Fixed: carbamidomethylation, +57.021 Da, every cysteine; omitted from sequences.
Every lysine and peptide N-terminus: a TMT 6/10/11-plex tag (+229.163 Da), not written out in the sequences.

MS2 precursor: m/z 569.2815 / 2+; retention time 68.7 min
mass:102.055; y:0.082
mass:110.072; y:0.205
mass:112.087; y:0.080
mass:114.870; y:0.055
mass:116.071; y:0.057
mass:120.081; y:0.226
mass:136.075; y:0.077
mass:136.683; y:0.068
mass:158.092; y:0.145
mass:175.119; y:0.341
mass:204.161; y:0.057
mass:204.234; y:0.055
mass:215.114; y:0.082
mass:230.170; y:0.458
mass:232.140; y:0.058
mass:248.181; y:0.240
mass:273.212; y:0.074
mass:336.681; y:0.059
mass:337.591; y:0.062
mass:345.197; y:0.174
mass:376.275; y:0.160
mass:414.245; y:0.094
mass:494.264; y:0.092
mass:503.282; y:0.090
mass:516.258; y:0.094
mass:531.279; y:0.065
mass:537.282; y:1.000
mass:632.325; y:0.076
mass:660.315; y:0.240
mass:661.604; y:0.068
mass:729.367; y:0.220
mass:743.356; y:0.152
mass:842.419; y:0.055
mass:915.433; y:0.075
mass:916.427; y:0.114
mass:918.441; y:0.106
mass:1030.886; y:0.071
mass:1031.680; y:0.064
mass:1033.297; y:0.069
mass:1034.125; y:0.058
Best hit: DWEM(+15.99)VGR (98%)
Formula: C46[13C]4H77N12[15N]O15S
Monoisotopic mass: 1136.5487 Da
Precursor error: -0.3 ppm
Intensity explained: 61%
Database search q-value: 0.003
Organism: Mus musculus
Observed mass: 1136.548 Da
Fragment assignments: immonium E = 102.055, immonium R-NH3 = 112.087, y1-NH3+ = 158.092, y1+ = 175.119, y2-NH3+ = 215.114, tag ion = 230.170, y2+ = 232.140, b1+ = 345.197, y4-CH4SO+ = 414.245, a2+ = 503.282, b2+ = 531.279, p-CH4SO++ = 537.282, a3+ = 632.325, b3+ = 660.315, y6-CH4SO+ = 729.367, b4-CH4SO+ = 743.356, b5-CH4SO+ = 842.419

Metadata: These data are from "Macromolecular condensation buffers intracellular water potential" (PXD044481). Organism(s): Mus musculus. Experimental condition: material: primary lung fibroblasts; tmt channels: control, hypoosmotic, hyperosmotic, low temperature, high temperature (duplicates) mixed in one run. Digestion enzyme: trypsin. Instrument used: Q Exactive. Fragmentation used: HCD.